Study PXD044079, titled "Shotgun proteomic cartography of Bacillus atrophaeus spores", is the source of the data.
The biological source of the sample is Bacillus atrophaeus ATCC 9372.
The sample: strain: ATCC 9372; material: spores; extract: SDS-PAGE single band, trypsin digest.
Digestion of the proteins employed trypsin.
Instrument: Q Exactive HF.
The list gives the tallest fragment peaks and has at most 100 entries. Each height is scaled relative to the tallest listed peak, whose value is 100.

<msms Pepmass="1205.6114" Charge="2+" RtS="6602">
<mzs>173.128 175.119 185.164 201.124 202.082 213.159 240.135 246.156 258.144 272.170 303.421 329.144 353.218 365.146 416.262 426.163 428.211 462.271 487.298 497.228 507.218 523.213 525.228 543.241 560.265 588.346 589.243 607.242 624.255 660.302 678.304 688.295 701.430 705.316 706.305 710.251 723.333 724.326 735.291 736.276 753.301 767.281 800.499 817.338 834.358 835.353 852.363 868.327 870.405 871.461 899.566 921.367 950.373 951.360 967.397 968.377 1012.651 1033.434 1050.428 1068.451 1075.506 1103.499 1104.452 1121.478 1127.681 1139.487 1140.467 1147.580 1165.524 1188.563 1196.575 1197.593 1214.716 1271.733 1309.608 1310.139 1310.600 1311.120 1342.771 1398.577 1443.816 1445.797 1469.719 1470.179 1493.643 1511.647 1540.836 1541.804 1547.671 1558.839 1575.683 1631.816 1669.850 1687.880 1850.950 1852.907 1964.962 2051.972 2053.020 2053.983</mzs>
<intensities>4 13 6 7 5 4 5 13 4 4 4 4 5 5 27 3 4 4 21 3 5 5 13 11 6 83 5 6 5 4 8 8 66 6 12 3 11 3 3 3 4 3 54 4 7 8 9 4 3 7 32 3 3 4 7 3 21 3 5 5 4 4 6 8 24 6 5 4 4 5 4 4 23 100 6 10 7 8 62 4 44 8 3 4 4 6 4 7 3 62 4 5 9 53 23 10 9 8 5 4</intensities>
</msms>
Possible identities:
#1 VTGTSNYEDTAGSDIVVITAGIAR (0.99)
PTMs: none | Elemental formula: C102H168N28O39 | Theoretical neutral mass: 2409.2023 Da | Matched intensity: 77% | Bond coverage: 20 of 23 | Protein match: Malate dehydrogenase (mdh, A0ABM5M028) | Protein positions: 64-87 | Protein's organism: Bacillus atrophaeus | Observed mass: 2409.208 Da
Annotated peaks:
y(13): 1271.733
y(6): 588.346
y(7): 701.430
y(14): 1342.771
y(16): 1558.839
y(8): 800.499
y(17): 1687.880
y(15): 1443.816
y(9): 899.566
y(4): 416.262
y(11): 1127.681
y(18): 1850.950
y(12): 1214.716
y(5): 487.298
y(10): 1012.651
y(2): 246.156
y(1): 175.119
b(7)-NH3: 706.305
b(7): 723.333
b(6)-NH3: 543.241
b(8): 852.363
b(8)-NH3: 835.353
b(11)-H2O: 1121.478
b(21): 2051.972
b(9): 967.397
b(2): 201.124
b(8)-H2O: 834.358
y(16)-NH3: 1541.804
int(IV-CO): 185.164
b(6): 560.265
b(7)-H2O: 705.316
b(11): 1139.487
b(15): 1511.647
b(10): 1068.451
int(SN): 202.082
b(10)-H2O: 1050.428
b(3)-H2O: 240.135
int(SNY): 365.146
int(IV): 213.159
b(14): 1398.577
b(15)-H2O: 1493.643
y(16)-H2O: 1540.836
b(3): 258.144
b(5)-H2O: 428.211
a(2): 173.128
b(9)-NH3: 950.373